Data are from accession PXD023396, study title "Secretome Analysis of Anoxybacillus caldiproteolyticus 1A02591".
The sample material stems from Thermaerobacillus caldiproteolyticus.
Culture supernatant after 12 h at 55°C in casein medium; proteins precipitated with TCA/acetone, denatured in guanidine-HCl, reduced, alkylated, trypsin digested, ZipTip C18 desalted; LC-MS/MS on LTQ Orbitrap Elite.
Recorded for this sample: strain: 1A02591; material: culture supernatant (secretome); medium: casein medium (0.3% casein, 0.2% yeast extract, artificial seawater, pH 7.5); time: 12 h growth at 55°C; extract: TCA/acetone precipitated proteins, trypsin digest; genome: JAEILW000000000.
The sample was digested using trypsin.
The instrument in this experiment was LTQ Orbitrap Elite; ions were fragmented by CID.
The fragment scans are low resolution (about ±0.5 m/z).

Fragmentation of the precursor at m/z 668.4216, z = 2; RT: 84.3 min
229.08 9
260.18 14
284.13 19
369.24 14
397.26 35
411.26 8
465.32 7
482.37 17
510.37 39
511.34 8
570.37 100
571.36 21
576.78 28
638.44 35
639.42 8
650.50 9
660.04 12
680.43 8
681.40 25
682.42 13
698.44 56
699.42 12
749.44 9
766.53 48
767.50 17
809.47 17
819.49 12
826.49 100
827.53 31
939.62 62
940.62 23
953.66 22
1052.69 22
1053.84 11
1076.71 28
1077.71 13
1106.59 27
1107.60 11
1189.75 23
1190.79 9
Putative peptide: LAVLLQQPNVLK
Certainty: near certain
PTMs: none | Molecular formula: C62H110N16O16 | Calculated monoisotopic mass: 1334.8286 Da | Mass error: +0.1 ppm | Matched intensity: 85% | Bond coverage: 7 of 11 | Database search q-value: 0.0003 | Protein match: Phosphoenolpyruvate carboxykinase (ATP) (pckA, A0A7V9Z4I8) | Protein positions: 10-21 | Species: Thermaerobacillus caldiproteolyticus
Labelled peaks: 826.49: y7, 570.37: y5, 939.62: y8, 698.44: y6, 766.53: b7, 510.37: b5, 638.44: b6, 397.26: b4, 827.53: y7 13C, 1076.71: b10, 681.40: y6-NH3, 940.62: y8 13C, 1189.75: b11, 1052.69: y9, 571.36: y5 13C, 284.13: b3, 482.37: a5, 767.50: b7 13C, 809.47: y7-NH3, 260.18: y2, 369.24: a4, 1077.71: b10 13C, 682.42: y6-NH3 13C, 699.42: y6 13C, 1053.84: y9 13C, 1190.79: b11 13C, 749.44: b7-NH3, 511.34: b5 13C, 680.43: y6-H2O, 639.42: b6 13C